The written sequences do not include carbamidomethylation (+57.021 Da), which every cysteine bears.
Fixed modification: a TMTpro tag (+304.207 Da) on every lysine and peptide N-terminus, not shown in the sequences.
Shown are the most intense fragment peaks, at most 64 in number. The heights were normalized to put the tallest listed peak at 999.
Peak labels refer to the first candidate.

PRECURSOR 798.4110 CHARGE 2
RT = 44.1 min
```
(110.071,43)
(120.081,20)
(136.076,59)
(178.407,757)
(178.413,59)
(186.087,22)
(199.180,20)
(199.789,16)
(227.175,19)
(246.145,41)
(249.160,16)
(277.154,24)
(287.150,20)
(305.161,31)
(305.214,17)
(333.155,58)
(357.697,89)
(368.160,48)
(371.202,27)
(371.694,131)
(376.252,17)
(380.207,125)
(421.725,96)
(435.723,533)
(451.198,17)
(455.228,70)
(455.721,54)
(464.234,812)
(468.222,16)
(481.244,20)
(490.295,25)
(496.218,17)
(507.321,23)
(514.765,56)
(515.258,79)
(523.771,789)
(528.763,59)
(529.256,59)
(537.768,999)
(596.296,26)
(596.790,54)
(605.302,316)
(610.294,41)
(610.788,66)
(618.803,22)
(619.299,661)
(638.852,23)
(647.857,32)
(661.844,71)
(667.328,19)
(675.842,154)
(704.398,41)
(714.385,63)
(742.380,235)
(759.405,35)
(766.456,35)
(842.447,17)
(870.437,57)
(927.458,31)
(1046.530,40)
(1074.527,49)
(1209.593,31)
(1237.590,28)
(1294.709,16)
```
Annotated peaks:
110.071,imm(H)
120.081,imm(F)
136.076,imm(Y)
186.087,internal QG
199.180,internal LL-CO
227.175,internal LL
246.145,y(2)
249.160,internal YL-CO
277.154,internal YL
305.214,cleaved tag
333.155,internal QGF
368.160,internal GFY
376.252,b(1)
435.723,b(5)^2+
455.228,b(6)-H2O^2+
455.721,b(6)-NH3^2+
464.234,b(6)^2+
481.244,internal GFYL
490.295,b(2)
496.218,internal QGFY
528.763,b(7)-H2O^2+
529.256,b(7)-NH3^2+
537.768,b(7)^2+
610.294,b(8)-H2O^2+
610.788,y(10)^2+
619.299,b(8)^2+
667.328,b(9)-NH3^2+
675.842,b(9)^2+
714.385,a(4)
742.380,b(4)
842.447,a(5)
870.437,b(5)
927.458,b(6)
1046.530,a(7)
1074.527,b(7)
1209.593,a(8)
1237.590,b(8)
Peptide matches:
1) ANDHQGFYLLN, 99%
PTMs: only the fixed ones
Chemical formula: C66[13C]7H107N17[15N]2O21
Theoretical neutral mass: 1594.8064 Da
Precursor mass error: +0.6 ppm
Cleavages seen: 8 of 10
From protein: Exportin-2 (CSE1L, P55060)
Residues: 742-752
Taxon: Homo sapiens
Cleavage: one end was not made by the enzyme

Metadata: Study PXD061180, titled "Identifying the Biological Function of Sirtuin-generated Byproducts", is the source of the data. The sample comes from Homo sapiens. Proteolysis was carried out with trypsin. Instrument and fragmentation method: Orbitrap Fusion Lumos, HCD.